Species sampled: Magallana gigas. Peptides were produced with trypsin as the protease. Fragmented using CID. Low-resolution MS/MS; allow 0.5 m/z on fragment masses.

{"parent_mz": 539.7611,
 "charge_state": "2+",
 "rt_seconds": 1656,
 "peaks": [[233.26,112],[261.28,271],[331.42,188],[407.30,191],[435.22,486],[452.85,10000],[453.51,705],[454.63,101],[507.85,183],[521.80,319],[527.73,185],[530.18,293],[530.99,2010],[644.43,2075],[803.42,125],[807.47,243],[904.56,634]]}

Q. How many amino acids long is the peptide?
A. Peptide length = 10 residues.

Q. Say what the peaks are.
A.
a4	407.30
b4	435.22
y8^2	452.85
parent-H2O^2	530.99
y6	644.43
y7	807.47

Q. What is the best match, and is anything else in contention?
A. SSPYPTDVGR
Probability correct: 99%

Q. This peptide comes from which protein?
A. 2-oxoglutarate dehydrogenase, mitochondrial (A0A8W8HM48), residues 428 to 437; the same sequence is also encoded elsewhere (other genes: 3).

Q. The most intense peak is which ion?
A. At m/z 452.85: y8^2, corresponding to the last 8 residues (PYPTDVGR), charge 2+.

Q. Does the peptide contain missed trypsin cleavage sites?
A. None present.

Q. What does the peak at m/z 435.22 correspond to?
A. Peak m/z 435.22 -> b4: the first 4 residues (SSPY), charge 1+.